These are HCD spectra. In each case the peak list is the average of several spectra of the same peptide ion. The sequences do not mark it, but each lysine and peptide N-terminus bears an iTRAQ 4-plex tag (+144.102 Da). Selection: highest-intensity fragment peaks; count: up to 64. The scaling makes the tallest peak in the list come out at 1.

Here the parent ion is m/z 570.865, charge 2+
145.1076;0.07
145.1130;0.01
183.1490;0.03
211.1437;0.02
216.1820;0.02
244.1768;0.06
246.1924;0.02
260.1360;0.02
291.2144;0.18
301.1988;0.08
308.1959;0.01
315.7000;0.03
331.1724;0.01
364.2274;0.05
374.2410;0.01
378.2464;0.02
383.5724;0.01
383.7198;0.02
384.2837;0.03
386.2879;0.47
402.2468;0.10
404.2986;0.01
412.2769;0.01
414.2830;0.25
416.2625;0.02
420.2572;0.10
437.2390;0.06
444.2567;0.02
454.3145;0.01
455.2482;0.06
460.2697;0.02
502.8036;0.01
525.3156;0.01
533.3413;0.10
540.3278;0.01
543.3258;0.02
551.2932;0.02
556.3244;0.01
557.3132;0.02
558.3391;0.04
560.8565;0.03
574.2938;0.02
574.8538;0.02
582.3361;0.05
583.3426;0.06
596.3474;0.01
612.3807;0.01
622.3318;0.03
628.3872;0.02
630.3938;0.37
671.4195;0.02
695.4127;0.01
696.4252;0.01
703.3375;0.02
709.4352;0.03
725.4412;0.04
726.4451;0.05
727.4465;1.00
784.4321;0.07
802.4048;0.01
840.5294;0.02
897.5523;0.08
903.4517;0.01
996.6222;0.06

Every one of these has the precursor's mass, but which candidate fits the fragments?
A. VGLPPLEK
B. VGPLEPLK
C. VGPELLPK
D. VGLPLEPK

VGLPPLEK, candidate A.

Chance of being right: 0.99
Marked peaks: 145.1076 cleaved tag; 183.1490 int. LP-CO; 211.1437 int. LP; 216.1820 a1+; 244.1768 b1+; 291.2144 y1+; 301.1988 b2+; 308.1959 int. LPP; 315.7000 y4++; 364.2274 y5++; 386.2879 a3+; 402.2468 y2-H2O+; 414.2830 b3+; 420.2572 y2+; 437.2390 int. PPLE; 533.3413 y3+; 612.3807 y4-H2O+; 630.3938 y4+; 709.4352 y5-H2O+; 727.4465 y5+; 840.5294 y6+; 897.5523 y7+